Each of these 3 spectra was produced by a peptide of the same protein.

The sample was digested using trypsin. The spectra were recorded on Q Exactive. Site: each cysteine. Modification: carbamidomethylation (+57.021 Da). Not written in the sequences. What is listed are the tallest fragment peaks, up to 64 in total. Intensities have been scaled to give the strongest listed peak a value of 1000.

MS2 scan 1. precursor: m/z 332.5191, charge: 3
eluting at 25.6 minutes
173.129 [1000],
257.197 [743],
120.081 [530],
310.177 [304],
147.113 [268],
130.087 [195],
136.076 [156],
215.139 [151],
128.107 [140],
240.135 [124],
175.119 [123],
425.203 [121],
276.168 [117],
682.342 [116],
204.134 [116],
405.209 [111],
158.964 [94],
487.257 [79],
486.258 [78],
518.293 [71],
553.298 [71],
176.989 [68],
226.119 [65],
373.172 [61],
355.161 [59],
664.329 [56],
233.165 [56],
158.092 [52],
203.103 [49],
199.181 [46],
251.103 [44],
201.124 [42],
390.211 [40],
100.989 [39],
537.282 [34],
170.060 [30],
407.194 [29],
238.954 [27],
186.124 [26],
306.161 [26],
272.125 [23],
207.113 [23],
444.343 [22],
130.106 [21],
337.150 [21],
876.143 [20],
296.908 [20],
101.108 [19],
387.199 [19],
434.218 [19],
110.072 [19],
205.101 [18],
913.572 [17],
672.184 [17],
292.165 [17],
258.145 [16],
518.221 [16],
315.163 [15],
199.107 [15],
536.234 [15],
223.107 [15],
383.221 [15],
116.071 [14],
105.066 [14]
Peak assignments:
y1 +K 147.113
y2 +Y 310.177
y3 +D 425.203
y4 +K 553.298
y5 +E 682.342
b2 +SI 201.124
y1-NH3 130.087
y2-H2O 292.165
y3-H2O 407.194
y5-H2O 664.329
a2 173.129
internal EKD-H2O 355.161
internal EKD 373.172
internal LEKD 486.258
internal EKDY 536.234
immonium K 101.108
immonium Y 136.076
Likeliest peptide: SILEKDYK, 0.99

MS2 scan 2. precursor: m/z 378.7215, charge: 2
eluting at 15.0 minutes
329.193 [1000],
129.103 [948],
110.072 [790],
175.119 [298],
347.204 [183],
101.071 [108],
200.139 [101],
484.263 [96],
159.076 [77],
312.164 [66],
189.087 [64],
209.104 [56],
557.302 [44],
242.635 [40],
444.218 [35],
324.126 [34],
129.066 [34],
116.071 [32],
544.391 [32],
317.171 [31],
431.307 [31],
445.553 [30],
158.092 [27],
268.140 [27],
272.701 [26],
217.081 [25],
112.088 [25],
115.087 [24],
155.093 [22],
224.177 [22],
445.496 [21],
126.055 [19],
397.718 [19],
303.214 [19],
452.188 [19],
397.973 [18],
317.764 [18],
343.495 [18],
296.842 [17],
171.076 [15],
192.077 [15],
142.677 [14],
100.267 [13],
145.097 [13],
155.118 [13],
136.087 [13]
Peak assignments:
y1 +R 175.119
y3 +PG 329.193
y4 +D 444.218
y5 +I 557.302
b2 +AK 200.139
y1-NH3 158.092
y3-NH3 312.164
immonium R-NH3 112.088
Likeliest peptide: AKIDPGR, 0.95

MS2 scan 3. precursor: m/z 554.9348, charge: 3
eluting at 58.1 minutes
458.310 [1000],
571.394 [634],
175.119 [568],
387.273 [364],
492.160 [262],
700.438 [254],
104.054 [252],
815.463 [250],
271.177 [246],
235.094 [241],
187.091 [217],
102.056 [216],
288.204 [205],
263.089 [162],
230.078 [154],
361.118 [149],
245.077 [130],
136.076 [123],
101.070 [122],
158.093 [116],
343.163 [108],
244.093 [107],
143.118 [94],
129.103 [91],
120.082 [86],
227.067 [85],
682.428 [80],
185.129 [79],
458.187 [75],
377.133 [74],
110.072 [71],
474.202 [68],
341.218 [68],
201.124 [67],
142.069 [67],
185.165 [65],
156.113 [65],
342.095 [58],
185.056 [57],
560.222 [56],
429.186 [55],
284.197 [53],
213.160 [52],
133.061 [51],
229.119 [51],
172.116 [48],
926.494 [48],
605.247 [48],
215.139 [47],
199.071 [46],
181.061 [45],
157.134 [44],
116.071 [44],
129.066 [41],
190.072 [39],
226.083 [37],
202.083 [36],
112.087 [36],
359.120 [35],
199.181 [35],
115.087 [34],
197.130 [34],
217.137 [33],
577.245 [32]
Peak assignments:
y1 +R 175.119
y2 +I 288.204
y3 +V 387.273
y4 +A 458.310
y5 +L 571.394
y6 +E 700.438
y7 +D 815.463
b2 +MM 263.089
b3 +N 377.133
b4 +D 492.160
b5 +L 605.247
y1-NH3 158.093
y2-NH3 271.177
y6-H2O 682.428
y8-NH3 926.494
b2-H2O 245.077
b3-H2O 359.120
a2 235.094
a5 577.245
internal LA-CO 157.134
internal LA 185.129
internal VI-CO 185.165
internal DL-CO 201.124
internal ND-CO 202.083
internal VI 213.160
internal DL 229.119
internal ND 230.078
internal DQ 244.093
internal LAV 284.197
internal NDL 343.163
internal MND 361.118
internal NDLD 458.187
internal MNDL 474.202
immonium Q 101.070
immonium E 102.056
immonium M 104.054
immonium R-NH3 112.087
Likeliest peptide: MMNDLDQDELAVIR, 0.99

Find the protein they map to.
Small ribosomal subunit protein uS13 (rpsM, A0A0B7H2R0, Treponema phagedenis).

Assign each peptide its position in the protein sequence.
AKIDPGR (36-42), MMNDLDQDELAVIR (43-56), SILEKDYK (57-64).

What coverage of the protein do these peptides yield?
Sequence coverage is 24% (29 of 121 residues).